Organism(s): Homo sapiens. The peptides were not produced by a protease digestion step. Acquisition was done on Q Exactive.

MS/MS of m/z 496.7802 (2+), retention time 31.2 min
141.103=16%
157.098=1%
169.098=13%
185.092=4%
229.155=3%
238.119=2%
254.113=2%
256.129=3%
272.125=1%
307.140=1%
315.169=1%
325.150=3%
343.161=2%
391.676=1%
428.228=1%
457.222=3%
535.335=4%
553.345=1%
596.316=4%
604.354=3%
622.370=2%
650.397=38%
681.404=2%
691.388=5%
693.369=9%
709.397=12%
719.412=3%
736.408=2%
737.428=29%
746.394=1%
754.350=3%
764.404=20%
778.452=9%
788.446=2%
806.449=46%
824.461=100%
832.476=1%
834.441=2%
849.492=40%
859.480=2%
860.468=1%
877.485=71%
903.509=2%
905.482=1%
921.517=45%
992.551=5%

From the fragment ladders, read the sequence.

Precursor neutral mass is 991.546 Da (m/z 496.7802, charge state 2+).

Beginning at water plus a proton (19.018), read the y ions from the C-terminus:
y2 229.155: +210.137 = possibly L/I + P (order not shown)
y ion 553.345: +324.190 = a gap, left open
y ion 650.397: +97.052 = P
y ion 737.428: +87.031 = S
y ion 824.461: +87.033 = S
y ion 921.517: +97.056 = P
Intact peptide (MH+) less the final y ion: 71.04 = A

b ladder, read from the N-terminal end, beginning with a proton (1.007):
b2 169.098: +168.091 = possibly A + P (order not shown)
b3 256.129: +87.031 = S
b4 343.161: +87.032 = S
b6 596.316: +253.155 = possibly P + R (order not shown)
b7 693.369: +97.053 = P
b8 764.404: +71.035 = A
b9 877.485: +113.081 = L/I
Last b -> MH+ - H2O (whole peptide): 97.06 = P

Across the two ladders, b 596.316 to the complement of y 553.345: 156.10 = R

Peptide: APSSPRPALP | calculated mass: 991.545 Da. The masses do not tell L from I, so that choice is not read from the ladders.

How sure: 99%
Peak assignments: 141.103: a2 | 157.098: int. PS-CO | 169.098: b2 | 185.092: int. PS | 229.155: y2 | 238.119: b3-H2O | 254.113: int. PSS-H2O | 256.129: b3 | 272.125: int. PSS | 325.150: b4-H2O | 343.161: b4 | 428.228: int. SSPR | 535.335: int. PRPAL | 553.345: y5 | 596.316: b6 | 650.397: y6 | 693.369: b7 | 719.412: y7-H2O | 736.408: a8 | 737.428: y7 | 746.394: b8-H2O | 764.404: b8 | 806.449: y8-H2O | 824.461: y8 | 849.492: a9 | 859.480: b9-H2O | 860.468: b9-NH3 | 877.485: b9 | 903.509: y9-H2O | 921.517: y9 | 992.551: precursor